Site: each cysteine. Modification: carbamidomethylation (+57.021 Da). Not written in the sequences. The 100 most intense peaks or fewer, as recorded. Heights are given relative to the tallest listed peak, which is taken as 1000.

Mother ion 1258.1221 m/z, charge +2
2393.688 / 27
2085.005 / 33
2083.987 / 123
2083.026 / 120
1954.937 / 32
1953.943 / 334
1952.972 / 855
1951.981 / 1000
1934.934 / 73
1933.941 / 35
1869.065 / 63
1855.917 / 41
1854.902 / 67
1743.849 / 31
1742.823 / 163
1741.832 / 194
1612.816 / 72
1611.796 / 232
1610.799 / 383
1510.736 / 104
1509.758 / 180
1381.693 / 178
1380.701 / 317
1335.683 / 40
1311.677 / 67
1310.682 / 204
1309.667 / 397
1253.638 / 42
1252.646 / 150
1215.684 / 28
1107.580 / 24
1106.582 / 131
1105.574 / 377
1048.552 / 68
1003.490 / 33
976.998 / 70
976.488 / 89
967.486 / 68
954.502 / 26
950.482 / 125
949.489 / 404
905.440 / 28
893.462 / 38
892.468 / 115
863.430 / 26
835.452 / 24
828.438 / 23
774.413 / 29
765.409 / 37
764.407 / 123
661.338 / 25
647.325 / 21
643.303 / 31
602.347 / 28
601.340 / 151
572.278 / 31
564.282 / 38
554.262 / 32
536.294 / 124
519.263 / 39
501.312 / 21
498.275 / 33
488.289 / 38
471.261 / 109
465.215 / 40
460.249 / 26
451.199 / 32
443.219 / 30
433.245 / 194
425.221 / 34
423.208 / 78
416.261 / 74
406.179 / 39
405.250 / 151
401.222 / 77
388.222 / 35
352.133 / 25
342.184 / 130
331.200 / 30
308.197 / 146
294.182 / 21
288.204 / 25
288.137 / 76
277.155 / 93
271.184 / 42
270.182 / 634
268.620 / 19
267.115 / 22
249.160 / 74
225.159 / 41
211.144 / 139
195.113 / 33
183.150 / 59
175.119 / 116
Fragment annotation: y1+ +R 175.119; y2+ +L 288.204; y4+ +GA 416.261; y6+ +GQ 601.340; y7+ +Y 764.407; y8+ +A 835.452; y9+ +G 892.468; y10+ +G 949.489; y11+ +V 1048.552; y12+ +G 1105.574; y13+ +F 1252.646; y14+ +G 1309.667; y15+ +A 1380.701; y16+ +E 1509.758; y17+ +T 1610.799; y18+ +M 1741.832; y19+ +L 1854.902; y20+ +P 1951.981; y20++ 976.488; y21+ +M 2083.026; b3+ +GVL 270.182; b4+ +Y 433.245; b5+ +M 564.282; b6+ +P 661.338; b7+ +L 774.413; y20-H2O+ 1933.941; y20-NH3+ 1934.934; y20-H2O++ 967.486; b20-H2O+ 1953.943; a4+ 405.250; a5+ 536.294; internal PL-CO 183.150; internal PL 211.144; internal LY-CO 249.160; internal LY 277.155; internal MPL 342.184; internal PLMTE 572.278; b3+ M+1 271.184; y6+ M+1 602.347; y7+ M+1 765.409; y20++ M+1 976.998; y12+ M+1 1106.582; y12+ M+2 1107.580; y15+ M+1 1381.693; y17+ M+1 1611.796; y18+ M+1 1742.823; y19+ M+1 1855.917; y20+ M+1 1952.972; b20-H2O+ M+1 1954.937
Call: GVLYMPLMTEAGFGVGGAYGQGALR
Posterior probability: 99%
Not ruled out: -
Chemical formula: C113H175N29O32S2 | Theoretical neutral mass: 2514.2399 Da | Explained intensity: 79% | Bond coverage: 20 of 24 | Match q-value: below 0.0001 | Organism: Paracoccus denitrificans

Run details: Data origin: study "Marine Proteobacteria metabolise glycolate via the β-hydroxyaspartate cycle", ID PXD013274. Sample origin: Paracoccus denitrificans PD1222. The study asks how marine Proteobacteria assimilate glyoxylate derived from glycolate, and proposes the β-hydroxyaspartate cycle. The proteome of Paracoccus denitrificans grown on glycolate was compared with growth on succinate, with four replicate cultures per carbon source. Proteolysis was carried out with trypsin. For these measurements the instrument was Q Exactive.